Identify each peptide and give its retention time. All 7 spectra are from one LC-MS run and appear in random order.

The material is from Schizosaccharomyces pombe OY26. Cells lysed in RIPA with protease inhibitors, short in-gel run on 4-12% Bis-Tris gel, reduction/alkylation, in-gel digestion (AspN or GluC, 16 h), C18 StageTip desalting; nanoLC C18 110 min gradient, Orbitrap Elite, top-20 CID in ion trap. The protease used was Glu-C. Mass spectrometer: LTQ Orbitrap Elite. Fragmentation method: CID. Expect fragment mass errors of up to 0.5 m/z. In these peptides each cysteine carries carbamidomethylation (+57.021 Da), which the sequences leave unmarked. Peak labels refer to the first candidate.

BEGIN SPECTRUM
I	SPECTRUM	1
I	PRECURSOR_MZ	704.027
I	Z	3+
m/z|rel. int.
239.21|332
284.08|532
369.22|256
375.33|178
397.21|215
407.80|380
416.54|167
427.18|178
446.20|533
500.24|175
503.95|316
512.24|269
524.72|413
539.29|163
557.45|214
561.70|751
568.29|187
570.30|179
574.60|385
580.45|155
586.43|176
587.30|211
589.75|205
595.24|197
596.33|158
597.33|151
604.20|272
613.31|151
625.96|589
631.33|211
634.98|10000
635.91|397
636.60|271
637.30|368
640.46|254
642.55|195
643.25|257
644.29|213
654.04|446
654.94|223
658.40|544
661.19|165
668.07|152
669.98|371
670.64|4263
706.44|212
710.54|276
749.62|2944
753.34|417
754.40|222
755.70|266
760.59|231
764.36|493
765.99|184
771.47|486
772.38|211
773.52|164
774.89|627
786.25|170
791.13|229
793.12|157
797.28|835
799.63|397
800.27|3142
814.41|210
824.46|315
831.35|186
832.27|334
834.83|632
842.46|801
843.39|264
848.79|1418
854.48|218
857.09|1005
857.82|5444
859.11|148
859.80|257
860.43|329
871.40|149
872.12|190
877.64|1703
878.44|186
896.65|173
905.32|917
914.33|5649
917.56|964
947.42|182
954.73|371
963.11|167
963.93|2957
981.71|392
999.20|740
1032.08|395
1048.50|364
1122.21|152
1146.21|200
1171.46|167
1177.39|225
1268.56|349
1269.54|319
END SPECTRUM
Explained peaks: y13++ = 634.98 | y19++ = 914.33 | y18++ = 857.82 | y14++ = 670.64 | y17++ = 800.27 | y20++ = 963.93 | y16++ = 749.62 | y18-H2O++ or y18-NH3++ = 848.79 | y19-H2O++ or y19-NH3++ = 905.32 | b9 = 842.46 | y21++ = 999.20 | b3 = 284.08 | b8 = 771.47 | y13 = 1268.56 | b19++ = 860.43 | y13 13C = 1269.54 | b9-H2O = 824.46 | b5 = 512.24 | b9 13C = 843.39 | b14++ = 640.46 | b4 = 397.21 | b8 13C = 772.38
Possible identities:
  IAVIDTSAAPPEGGSAGPKKDE | very strong
Elution time: 63.2 minutes

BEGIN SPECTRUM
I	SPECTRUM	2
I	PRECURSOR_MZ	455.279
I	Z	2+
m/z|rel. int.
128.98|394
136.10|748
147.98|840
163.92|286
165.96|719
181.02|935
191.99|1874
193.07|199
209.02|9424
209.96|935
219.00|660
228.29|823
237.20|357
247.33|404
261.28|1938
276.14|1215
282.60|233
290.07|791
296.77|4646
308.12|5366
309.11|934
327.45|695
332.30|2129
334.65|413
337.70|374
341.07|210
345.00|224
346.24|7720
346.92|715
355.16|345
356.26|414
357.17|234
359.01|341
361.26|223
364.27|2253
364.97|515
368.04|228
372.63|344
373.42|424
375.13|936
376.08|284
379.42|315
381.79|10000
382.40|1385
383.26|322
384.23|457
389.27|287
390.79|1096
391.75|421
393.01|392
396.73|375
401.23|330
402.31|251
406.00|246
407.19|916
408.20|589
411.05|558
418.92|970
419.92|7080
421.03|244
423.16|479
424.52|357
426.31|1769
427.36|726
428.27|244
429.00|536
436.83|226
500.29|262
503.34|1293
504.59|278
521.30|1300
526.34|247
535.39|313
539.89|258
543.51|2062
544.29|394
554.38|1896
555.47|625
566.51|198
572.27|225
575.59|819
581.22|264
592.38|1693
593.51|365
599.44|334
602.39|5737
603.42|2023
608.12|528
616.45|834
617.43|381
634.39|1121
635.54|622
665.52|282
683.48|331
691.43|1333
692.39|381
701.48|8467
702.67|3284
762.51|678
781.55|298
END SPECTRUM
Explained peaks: b7++ = 381.79 | b2 = 209.02 | y6 = 701.48 | y7++ = 419.92 | y5 = 602.39 | b3 = 308.12 | y6 13C = 702.67 | y5 13C = 603.42 | y4 = 503.34 | y2 = 276.14 | b6 = 634.39 | y3 = 375.13 | a2 = 181.02 | b4 = 407.19 | y1 = 147.98 | b6-H2O = 616.45 | b3-H2O = 290.07 | b7 = 762.51 | y6-H2O = 683.48 | b5 = 535.39 | b4-H2O = 389.27 | y3 13C = 376.08
Possible identities:
  AHVVKVKE | very strong
Elution time: 28.4 minutes

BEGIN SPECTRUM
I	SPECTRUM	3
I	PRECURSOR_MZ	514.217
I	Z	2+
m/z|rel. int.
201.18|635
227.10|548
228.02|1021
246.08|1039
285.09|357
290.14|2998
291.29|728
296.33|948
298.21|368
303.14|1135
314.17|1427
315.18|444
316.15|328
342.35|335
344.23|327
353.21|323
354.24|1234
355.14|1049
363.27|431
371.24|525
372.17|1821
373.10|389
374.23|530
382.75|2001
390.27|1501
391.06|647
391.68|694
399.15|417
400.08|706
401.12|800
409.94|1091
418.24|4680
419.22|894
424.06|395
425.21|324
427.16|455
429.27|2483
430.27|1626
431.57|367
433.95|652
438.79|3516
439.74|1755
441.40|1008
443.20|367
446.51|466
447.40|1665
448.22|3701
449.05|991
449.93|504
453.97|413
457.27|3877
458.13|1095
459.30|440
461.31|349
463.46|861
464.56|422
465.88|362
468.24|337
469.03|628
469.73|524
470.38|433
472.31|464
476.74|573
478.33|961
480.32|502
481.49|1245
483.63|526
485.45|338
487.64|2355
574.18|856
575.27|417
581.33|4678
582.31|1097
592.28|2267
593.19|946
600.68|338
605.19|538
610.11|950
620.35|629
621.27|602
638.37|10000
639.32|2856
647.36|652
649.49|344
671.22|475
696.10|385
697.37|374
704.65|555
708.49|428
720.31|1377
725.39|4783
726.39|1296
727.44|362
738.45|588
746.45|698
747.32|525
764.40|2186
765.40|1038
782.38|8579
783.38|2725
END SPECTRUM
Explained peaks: y5 = 638.37 | y7 = 782.38 | y6 = 725.39 | y3 = 418.24 | y4 = 581.33 | y8++ = 457.27 | y2 = 290.14 | y5 13C = 639.32 | y7 13C = 783.38 | b6-H2O = 429.27 | b7-H2O = 592.28 | y7-H2O = 764.40 | b5-H2O = 372.17 | b5 = 390.27 | b8-H2O = 720.31 | y6 13C = 726.39 | b4 = 303.14 | y4 13C = 582.31 | b3 = 246.08 | b7-H2O 13C = 593.19 | y3 13C = 419.22 | y5-H2O = 620.35 | b5-H2O 13C = 373.10 | b4-H2O = 285.09
Possible identities:
  GGMGSGYQRD | very strong
Elution time: 38.0 minutes

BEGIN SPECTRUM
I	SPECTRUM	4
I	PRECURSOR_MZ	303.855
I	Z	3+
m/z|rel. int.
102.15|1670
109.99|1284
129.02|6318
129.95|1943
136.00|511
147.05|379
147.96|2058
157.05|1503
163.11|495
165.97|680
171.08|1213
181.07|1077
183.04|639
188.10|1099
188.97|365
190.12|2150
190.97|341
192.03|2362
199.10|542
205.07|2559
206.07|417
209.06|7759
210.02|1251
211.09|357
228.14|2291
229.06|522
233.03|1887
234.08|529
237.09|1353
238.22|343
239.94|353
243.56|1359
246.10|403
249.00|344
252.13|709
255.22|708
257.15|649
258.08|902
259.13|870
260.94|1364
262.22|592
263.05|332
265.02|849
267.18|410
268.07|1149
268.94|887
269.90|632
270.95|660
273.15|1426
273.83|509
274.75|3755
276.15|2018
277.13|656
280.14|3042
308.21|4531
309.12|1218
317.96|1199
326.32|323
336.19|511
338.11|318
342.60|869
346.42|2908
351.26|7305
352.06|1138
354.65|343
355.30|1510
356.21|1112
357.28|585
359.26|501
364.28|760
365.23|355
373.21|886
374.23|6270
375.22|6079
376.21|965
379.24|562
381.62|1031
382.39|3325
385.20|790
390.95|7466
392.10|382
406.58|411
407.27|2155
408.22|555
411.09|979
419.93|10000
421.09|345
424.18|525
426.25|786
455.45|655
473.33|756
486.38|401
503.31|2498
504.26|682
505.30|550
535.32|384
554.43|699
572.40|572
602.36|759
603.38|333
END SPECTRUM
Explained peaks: y7++ = 419.93 | b2 = 209.06 | y6++ = 351.26 | y3 = 375.22 | b3 = 308.21 | a3 = 280.14 | y4 = 503.31 | b4 = 407.27 | y1 = 147.96 | y2 = 276.15 | immonium H = 109.99 | b6++ = 317.96 | a2 = 181.07 | y3 13C = 376.21 | y5 = 602.36 | y4 13C = 504.26 | b4 13C = 408.22 | b5 = 535.32 | y5 13C = 603.38
Possible identities:
  AHVVKVKE | very strong
Elution time: 28.4 minutes

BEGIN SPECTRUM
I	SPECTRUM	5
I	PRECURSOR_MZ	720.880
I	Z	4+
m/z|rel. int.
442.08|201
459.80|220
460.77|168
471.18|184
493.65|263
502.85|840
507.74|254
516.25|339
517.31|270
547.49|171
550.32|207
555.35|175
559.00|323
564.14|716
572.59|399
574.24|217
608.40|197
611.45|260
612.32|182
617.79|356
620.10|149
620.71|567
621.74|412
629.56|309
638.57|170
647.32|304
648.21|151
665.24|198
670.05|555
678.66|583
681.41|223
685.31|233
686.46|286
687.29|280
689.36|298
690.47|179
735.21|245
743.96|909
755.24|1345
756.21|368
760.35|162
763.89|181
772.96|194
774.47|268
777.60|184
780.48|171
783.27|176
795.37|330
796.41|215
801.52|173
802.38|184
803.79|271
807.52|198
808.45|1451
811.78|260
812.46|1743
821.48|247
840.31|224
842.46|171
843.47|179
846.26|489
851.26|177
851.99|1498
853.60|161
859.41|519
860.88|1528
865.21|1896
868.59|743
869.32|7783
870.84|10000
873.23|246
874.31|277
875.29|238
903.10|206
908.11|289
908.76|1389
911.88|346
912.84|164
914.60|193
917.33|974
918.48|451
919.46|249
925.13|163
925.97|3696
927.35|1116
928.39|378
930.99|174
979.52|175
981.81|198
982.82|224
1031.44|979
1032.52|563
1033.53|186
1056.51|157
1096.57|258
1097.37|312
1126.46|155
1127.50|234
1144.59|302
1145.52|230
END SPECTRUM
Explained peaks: y24+++ = 870.84 | y16++ = 869.32 | y17++ = 925.97 | y14++ = 755.24 | y8 = 927.35 | b10 = 1031.44 | b10 13C = 1032.52 | y8 13C = 928.39 | b11 = 1144.59 | b7 = 689.36 | b11 13C = 1145.52 | y7 = 840.31
Possible identities:
  TGIGMTKNDLINNLGVIAKSGTKQFME | very strong
Elution time: 101.5 minutes

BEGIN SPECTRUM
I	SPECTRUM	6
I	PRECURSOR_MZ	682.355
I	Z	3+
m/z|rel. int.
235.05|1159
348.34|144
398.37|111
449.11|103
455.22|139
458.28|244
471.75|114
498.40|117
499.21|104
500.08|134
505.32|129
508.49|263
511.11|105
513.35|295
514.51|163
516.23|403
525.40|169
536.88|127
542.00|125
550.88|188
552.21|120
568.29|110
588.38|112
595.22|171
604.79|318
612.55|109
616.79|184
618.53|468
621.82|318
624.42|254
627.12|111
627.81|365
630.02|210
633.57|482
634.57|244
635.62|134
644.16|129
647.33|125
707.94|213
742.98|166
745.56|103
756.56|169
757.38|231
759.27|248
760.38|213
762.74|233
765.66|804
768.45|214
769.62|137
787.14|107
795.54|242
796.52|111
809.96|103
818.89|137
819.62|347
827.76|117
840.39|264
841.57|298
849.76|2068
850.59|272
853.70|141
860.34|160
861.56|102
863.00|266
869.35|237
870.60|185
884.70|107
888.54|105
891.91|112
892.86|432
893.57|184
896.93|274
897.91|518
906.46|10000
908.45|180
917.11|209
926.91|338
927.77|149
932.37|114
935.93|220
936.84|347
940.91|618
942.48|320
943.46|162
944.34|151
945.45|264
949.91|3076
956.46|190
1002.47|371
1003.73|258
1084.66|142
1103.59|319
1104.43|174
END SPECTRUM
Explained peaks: b15++ = 906.46 | b16++ = 949.91 | b14++ = 849.76 | y2 = 235.05 | b12++ = 765.66 | y5 = 516.23 | y9 = 1002.47 | b7 = 942.48 | y10 = 1103.59 | y8 = 945.45 | y7 = 759.27 | b6 = 795.54 | b11++ = 707.94 | y16++ = 917.11 | y10 13C = 1104.43 | b7 13C = 943.46 | b6 13C = 796.52
Possible identities:
  [Delta:H(2)C(2)]-WNKLNLFTGWKDPALSE | strong
Elution time: 116.8 minutes

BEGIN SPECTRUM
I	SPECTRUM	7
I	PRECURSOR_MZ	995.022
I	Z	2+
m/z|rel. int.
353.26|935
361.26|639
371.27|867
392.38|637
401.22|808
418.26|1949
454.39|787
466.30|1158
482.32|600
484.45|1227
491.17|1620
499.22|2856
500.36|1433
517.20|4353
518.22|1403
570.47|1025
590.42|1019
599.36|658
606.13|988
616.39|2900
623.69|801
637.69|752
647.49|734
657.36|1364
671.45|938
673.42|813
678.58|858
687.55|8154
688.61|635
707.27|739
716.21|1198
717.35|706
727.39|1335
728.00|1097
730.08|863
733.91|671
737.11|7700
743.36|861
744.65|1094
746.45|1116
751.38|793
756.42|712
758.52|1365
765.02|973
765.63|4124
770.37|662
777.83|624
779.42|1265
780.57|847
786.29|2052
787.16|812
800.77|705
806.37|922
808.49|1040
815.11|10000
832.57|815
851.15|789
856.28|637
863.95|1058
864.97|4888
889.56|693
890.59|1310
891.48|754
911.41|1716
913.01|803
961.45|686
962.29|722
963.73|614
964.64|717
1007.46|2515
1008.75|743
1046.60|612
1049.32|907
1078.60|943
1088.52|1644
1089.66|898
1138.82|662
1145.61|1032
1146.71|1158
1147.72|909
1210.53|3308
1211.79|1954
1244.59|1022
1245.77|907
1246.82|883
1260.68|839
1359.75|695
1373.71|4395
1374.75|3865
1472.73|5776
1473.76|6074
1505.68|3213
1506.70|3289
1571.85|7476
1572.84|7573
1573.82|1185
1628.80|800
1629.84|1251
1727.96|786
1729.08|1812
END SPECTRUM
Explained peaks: b16++ = 815.11 | b13++ = 687.55 | b14++ = 737.11 | b15 13C = 1572.84 | b15 = 1571.85 | b14 13C = 1473.76 | b14 = 1472.73 | b17++ = 864.97 | b13 = 1373.71 | y5 = 517.20 | b13 13C = 1374.75 | b12 = 1210.53 | y14 13C = 1506.70 | y14 = 1505.68 | y6 = 616.39 | y5-H2O = 499.22 | y9 = 1007.46 | y4 = 418.26 | b9 = 911.41 | y5 13C = 518.22 | b8-NH3 or y7 = 779.42 | b5-H2O = 466.30 | y10 = 1078.60 | y16++ = 832.57 | y4-NH3 = 401.22 | b16 = 1628.80 | b17 = 1727.96 | b10-H2O = 964.64 | y6-NH3 = 599.36 | y3 = 361.26
Possible identities:
  VIISAPSKDAPMYVVGVNE | very strong
Elution time: 95.5 minutes